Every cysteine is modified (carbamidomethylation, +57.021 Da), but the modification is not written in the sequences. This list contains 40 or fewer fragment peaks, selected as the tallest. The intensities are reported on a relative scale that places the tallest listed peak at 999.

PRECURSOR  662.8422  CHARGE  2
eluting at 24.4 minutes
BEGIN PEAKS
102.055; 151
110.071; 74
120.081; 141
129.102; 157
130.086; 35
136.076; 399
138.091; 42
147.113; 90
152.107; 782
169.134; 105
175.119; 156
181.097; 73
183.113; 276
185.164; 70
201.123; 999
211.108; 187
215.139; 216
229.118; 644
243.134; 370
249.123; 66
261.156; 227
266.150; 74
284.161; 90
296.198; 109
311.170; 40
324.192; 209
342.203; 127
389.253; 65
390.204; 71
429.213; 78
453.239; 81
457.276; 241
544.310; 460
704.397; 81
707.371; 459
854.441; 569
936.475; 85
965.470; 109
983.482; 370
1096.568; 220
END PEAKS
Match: EVIEFYSK[Crotonyl]NK - 0.99
Modifications: crotonylation on K8; Precursor mass error: -0.9 ppm; Bond coverage: 8 of 9; Source protein: Trigger factor (tig, P0A851); Protein positions: 383-392; Taxon: Escherichia coli; Stretches of unproven order: E1-V2
Peak annotations: a1 at 102.06 | immonium F at 120.08 | y1-H2O at 129.10 | y1-NH3 at 130.09 | immonium Y at 136.08 | y1 at 147.11 | a2 at 201.12 | b2-H2O at 211.11 | internal-IE-CO at 215.14 | b2 at 229.12 | internal-IE at 243.13 | y2 at 261.16 | internal-SK[Crotonyl]-H2O at 266.15 | internal-SK[Crotonyl] at 284.16 | internal-K[Crotonyl]N at 311.17 | b3-H2O at 324.19 | b3 at 342.20 | internal-IEF at 390.20 | b4-H2O at 453.24 | y3 at 457.28 | y4 at 544.31 | y5 at 707.37 | y6 at 854.44 | y7-H2O at 965.47 | y7 at 983.48 | y8 at 1096.57

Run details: Source species: Escherichia coli. Proteolytic enzyme: trypsin. How were the spectra acquired? On Q Exactive, using HCD.